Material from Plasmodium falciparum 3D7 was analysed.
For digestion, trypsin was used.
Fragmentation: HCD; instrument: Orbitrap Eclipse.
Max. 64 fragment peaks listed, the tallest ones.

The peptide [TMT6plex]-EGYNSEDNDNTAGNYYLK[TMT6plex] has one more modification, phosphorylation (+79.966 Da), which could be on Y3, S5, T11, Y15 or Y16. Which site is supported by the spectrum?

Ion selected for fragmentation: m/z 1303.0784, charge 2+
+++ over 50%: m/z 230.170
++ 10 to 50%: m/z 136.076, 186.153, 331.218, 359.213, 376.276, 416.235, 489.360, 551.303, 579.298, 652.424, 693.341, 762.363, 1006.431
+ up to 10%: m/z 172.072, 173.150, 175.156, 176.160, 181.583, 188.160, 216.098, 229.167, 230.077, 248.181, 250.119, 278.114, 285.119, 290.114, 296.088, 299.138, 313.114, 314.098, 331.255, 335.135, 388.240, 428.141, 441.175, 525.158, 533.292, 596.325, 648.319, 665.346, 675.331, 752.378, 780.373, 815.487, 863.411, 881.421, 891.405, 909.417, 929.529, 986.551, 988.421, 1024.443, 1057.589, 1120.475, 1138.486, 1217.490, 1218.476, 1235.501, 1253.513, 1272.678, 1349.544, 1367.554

Result: site T11, [TMT6plex]-EGYNSEDNDNT[Phospho]AGNYYLK[TMT6plex]. T11, not Y15, is consistent with y4 at 815.487, y6 at 986.551 and y7 at 1057.589. For y3 at 652.424, y4 at 815.487 and y6 at 986.551, T11 gives a match and placement on Y16 gives none. There is a fit between b5 at 780.373, b6 at 909.417 and b7 at 1024.443 and T11, and none between b5 at 780.373, b6 at 909.417 and b7 at 1024.443 and S5.

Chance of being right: 0.99
Fragment annotation:
Imm-Y	136.08
internal-GN	172.07
internal-DN	230.08
whole tag	230.17
internal-YN-28	250.12
internal-YN	278.11
a1	331.22
internal-GYN	335.14
b1	359.21
y1	376.28
a2	388.24
b2	416.24
internal-NYY	441.18
y2	489.36
a3	551.30
b3	579.30
y3	652.42
a4	665.35
b4-18	675.33
b4	693.34
a5	752.38
b5-18	762.36
b5	780.37
y4	815.49
a6	881.42
b6-18	891.41
b6	909.42
y5	929.53
y6	986.55
b7-18	1006.43
b7	1024.44
y7	1057.59
b8-18	1120.48
b8	1138.49
b9-18	1235.50
b9	1253.51
b10-18	1349.54
b10	1367.55